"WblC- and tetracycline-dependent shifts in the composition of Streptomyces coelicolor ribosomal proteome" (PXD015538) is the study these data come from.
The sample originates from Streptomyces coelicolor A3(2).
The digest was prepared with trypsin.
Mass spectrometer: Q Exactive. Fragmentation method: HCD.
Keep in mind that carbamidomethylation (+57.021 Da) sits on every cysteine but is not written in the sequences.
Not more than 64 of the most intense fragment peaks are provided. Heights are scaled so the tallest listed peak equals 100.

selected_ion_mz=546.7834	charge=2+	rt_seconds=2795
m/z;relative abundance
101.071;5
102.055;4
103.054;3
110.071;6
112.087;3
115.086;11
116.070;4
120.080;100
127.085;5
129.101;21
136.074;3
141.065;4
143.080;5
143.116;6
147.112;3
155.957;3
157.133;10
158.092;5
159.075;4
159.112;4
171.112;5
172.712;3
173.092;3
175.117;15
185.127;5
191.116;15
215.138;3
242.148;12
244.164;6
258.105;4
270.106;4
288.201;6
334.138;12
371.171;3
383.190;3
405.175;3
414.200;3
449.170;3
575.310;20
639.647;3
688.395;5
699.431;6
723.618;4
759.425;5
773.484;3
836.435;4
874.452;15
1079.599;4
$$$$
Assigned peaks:
  175.12 y1 +R
  288.20 y2 +L
  575.31 y5 +GTE
  688.40 y6 +L
  759.43 y7 +A
  874.45 y8 +D
  334.14 b3 +FAD
  405.18 b4 +A
  158.09 y1-NH3
  191.12 a2
  141.07 internal-GT-H2O
  143.12 internal-LG-CO
  157.13 internal-AL-CO
  159.08 internal-GT
  171.11 internal-LG
  185.13 internal-AL
  242.15 internal-ALG
  258.11 internal-ADA
  102.06 Imm-E
  112.09 Imm-R-NH3
  120.08 Imm-F
Ranking: {"FADALGTELR": "99%"}
Theoretical neutral mass: 1091.5611 Da; Precursor error: -8.1 ppm; Share of listed intensity explained: 67%; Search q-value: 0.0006; Species: Streptomyces coelicolor; Observed mass: 1091.552 Da